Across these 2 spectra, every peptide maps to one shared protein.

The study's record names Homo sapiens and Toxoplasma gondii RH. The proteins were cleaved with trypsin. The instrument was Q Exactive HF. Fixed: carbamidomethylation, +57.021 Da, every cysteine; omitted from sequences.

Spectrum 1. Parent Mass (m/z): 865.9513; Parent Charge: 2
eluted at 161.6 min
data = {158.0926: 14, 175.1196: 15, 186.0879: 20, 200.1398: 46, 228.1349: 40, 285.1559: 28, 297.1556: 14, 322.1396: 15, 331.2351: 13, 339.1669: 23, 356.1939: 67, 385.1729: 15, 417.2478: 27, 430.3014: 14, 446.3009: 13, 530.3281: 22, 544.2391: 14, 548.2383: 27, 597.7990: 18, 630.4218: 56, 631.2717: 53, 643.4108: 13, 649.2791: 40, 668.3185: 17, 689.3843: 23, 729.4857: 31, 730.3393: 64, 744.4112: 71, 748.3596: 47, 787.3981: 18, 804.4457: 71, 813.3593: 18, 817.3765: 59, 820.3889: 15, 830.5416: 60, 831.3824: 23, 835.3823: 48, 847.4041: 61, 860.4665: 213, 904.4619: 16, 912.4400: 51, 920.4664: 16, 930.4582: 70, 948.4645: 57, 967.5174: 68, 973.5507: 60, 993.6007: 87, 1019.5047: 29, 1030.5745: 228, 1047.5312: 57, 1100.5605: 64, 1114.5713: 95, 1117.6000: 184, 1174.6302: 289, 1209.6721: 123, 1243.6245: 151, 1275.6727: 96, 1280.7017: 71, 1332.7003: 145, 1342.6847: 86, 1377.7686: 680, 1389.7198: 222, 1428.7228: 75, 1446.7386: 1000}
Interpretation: NAVGGGTGSGLGCLLLER
Certainty: confident, 99%
Close rivals: n/a
Fragment annotation:
175.1196 → y1
417.2478 → y3
530.3281 → y4
643.4108 → y5
860.4665 → y7
973.5507 → y8
1030.5745 → y9
1117.6000 → y10
1174.6302 → y11
1275.6727 → y12
1332.7003 → y13
1389.7198 → y14
1446.7386 → y15
186.0879 → b2
285.1559 → b3
1428.7228 → y15-H2O
158.0926 → a2
228.1349 → int(AVG)

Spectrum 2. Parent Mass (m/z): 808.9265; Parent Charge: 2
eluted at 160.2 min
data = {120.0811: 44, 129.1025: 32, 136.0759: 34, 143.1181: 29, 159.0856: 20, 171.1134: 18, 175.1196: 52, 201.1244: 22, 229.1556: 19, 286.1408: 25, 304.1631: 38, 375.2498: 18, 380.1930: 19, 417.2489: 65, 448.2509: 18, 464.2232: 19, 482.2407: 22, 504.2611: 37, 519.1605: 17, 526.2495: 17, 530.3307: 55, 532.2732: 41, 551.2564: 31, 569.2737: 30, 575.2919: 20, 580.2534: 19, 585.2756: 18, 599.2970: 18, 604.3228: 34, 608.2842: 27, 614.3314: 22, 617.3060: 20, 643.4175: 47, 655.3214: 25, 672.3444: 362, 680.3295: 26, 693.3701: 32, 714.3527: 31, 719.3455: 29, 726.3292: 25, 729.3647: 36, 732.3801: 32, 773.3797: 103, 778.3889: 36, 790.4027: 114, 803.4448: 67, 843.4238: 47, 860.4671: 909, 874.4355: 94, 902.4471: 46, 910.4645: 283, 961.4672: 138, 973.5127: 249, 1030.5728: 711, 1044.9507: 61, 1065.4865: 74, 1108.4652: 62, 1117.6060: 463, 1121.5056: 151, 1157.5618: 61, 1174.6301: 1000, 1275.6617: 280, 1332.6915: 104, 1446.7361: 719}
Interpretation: AVGGGTGSGLGCLLLER
Certainty: confident, 99%
Close rivals: n/a
Fragment annotation:
175.1196 → y1
304.1631 → y2
417.2489 → y3
530.3307 → y4
643.4175 → y5
803.4448 → y6
860.4671 → y7
1030.5728 → y9
1117.6060 → y10
1174.6301 → y11
1275.6617 → y12
1332.6915 → y13
1446.7361 → y15
171.1134 → b2
482.2407 → b7-H2O
569.2737 → b8-H2O
143.1181 → a2

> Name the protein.
Tubulin alpha chain (P10873, Toxoplasma gondii).

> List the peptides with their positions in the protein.
NAVGGGTGSGLGCLLLER (139-156), AVGGGTGSGLGCLLLER (140-156).

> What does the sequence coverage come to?
Residue count: 18 covered of 453 total (4%).